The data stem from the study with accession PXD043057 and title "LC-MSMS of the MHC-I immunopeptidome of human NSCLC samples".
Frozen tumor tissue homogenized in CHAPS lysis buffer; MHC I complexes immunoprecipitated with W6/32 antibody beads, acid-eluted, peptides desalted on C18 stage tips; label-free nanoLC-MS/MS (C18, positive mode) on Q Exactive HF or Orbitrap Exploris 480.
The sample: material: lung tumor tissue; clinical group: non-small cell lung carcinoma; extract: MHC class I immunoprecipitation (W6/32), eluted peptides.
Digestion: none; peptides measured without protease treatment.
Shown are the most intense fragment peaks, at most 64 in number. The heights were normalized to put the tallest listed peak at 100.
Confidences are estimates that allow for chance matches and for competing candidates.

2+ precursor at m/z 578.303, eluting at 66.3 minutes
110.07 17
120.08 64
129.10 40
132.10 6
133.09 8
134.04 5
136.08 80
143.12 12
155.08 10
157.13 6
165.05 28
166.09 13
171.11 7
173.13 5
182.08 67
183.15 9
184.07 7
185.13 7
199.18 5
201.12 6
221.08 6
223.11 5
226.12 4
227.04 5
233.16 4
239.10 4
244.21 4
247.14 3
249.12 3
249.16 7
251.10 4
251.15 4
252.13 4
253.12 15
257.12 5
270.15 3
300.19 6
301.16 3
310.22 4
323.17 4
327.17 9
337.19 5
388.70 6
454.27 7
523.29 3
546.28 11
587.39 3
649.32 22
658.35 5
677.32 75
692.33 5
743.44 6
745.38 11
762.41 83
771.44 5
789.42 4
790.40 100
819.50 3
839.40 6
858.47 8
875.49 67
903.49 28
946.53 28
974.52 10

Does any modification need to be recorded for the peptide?
No, nothing to report.

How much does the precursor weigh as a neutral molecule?
The expression (m/z − 1.00728) × 2 evaluates to 1154.591 Da.

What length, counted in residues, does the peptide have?
The peptide has 10 residues.

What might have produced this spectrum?
RQFGGMLLAY, confident

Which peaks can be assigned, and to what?
b7: 790.40
a7: 762.41
Imm-Y: 136.08
b6: 677.32
a8: 875.49
y1: 182.08
Imm-F: 120.08
b8: 903.49
a9: 946.53
a6: 649.32
y2: 253.12
b5: 546.28
b9: 974.52
int LA: 185.13
int LA-CO: 157.13

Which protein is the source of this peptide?
Calcium uptake protein 1, mitochondrial (MICU1, Q9BPX6), residues 325 to 334.

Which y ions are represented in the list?
y1 and y2.

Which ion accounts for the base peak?
m/z 790.40, ion b7, the first 7 residues (RQFGGML), charge 1+.